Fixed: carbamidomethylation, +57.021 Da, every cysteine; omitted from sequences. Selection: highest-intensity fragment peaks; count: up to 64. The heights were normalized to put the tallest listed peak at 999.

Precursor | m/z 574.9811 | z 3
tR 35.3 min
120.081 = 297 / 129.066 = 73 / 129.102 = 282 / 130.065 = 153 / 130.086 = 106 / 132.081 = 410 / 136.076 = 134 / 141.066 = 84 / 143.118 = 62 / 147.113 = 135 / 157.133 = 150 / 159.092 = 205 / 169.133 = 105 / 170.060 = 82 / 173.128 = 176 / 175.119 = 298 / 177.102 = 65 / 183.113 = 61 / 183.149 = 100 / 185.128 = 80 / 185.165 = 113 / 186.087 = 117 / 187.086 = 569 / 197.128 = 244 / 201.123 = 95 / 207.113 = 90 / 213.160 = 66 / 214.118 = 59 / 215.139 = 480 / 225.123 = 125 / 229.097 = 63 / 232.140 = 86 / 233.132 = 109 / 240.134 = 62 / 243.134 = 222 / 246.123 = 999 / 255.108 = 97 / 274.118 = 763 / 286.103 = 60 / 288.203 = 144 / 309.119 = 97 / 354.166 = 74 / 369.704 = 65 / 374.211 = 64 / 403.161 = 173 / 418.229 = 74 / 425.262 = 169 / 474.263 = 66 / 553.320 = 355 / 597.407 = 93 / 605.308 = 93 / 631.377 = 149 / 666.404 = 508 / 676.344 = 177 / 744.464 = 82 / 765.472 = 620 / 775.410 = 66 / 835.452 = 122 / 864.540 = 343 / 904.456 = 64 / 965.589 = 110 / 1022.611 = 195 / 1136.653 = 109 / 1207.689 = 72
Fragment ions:
* 175.12 = y1 +R
* 288.20 = y2 +I
* 425.26 = y3 +H
* 553.32 = y4 +Q
* 666.40 = y5 +I
* 765.47 = y6 +V
* 864.54 = y7 +V
* 965.59 = y8 +T
* 1022.61 = y9 +G
* 1136.65 = y10 +N
* 1207.69 = y11 +A
* 274.12 = b2 +SW
* 403.16 = b3 +E
* 246.12 = a2
* 157.13 = int LA-CO
* 173.13 = int TV-CO
* 183.11 = int TV-H2O
* 185.13 = int LA
* 185.17 = int VI-CO
* 186.09 = int AN
* 201.12 = int TV
* 213.16 = int VI
* 159.09 = immonium W
Matches:
1. SWELANGTVVIQHIR [secure]
Explained intensity: 51%; Backbone bonds with an ion: 13 of 14; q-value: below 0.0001; Protein's organism: Aliivibrio salmonicida
Apparently also in the isolation window: ELEVAMLEGR, charge 2, m/z 573.79; its peaks: y2 232.14, b2 243.13, y4 474.26, y5 605.31, y6 676.34, y7 775.41, y8 904.46

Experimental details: The sample was taken from Aliivibrio salmonicida LFI1238. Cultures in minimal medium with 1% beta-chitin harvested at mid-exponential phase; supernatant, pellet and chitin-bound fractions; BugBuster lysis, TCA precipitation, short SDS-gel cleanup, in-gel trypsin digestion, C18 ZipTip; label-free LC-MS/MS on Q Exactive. Sample conditions: strain: LFI1238; medium: minimal medium with 1% beta-chitin as sole carbon source; time: mid-exponential phase. Protein digestion was performed with trypsin. The instrument in this experiment was Q Exactive; ions were fragmented by HCD.